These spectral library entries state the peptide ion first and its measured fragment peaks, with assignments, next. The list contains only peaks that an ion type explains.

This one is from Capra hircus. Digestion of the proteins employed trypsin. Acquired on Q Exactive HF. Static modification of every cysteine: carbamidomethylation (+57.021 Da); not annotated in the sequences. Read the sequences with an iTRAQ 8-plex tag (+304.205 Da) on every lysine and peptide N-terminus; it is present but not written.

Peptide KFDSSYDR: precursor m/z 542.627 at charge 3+
112.0873;13 <imm R-NH3>, 136.0759;40 <imm Y>,
158.0926;13 <y1-NH3>, 175.1190;100 <y1>,
273.1187;8 <y2-NH3>, 305.2091;14 <whole tag>,
369.2562;29 <b1^2+>, 436.1825;6 <y3-NH3>,
500.3044;20 <b3^2+>, 540.2400;7 <y4>,
609.2684;6 <y5-H2O>, 627.2735;59 <y5>,
742.2978;11 <y6>, 889.3654;26 <y7>
Estimated confidence: 0.99

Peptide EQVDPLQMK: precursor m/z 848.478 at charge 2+
101.0713;15 <imm Q>, 305.2086;26 <whole tag>,
406.2546;15 <a1>, 434.2512;77 <b1>,
451.3137;44 <y1>, 562.3108;73 <b2>,
661.3766;21 <b3>, 758.3945;17 <b4-H2O>,
776.4016;100 <b4>, 920.5532;40 <y5>
Estimated confidence: 0.99

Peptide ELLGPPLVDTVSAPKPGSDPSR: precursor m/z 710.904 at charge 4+
127.0865;10 <int(GP-CO)>, 155.0819;8 <int(GP)>,
175.1192;17 <y1>, 183.1493;10 <int(PL-CO)>,
211.1442;10 <int(PL)>, 217.0815;8 <int(DT)>,
252.1356;4 <int(GPP)>, 308.1988;6 <int(PPL)>,
341.1931;6 <y3-H2O>, 342.1786;7 <y3-NH3>,
357.1422;5 <int(PGSD)>, 358.1719;5 <y7^2+>,
359.2034;99 <y3>, 406.2566;4 <a1>,
425.2403;5 <int(PLVD)>, 434.2504;41 <b1>,
519.3378;9 <a2>, 522.2899;6 <int(PPLVD)>,
529.3237;6 <b2-H2O>, 530.3561;5 <int(PK)>,
547.3349;43 <b2>, 622.8467;31 <y9^2+>,
632.4272;5 <a3>, 642.4107;10 <b3-H2O>,
658.3605;7 <y10^2+>, 660.4224;24 <b3>,
688.4243;6 <int(SAPK)>, 699.4319;6 <b4-H2O>,
701.8832;16 <y11^2+>, 715.3367;43 <y7>,
717.4408;100 <b4>, 814.4954;7 <b5>,
859.4470;6 <y14^2+>, 886.4906;16 <int(PKPGSD)>,
1024.6311;21 <b7>, 1244.6876;15 <y9>,
1402.7611;8 <y11>
Estimated confidence: 0.99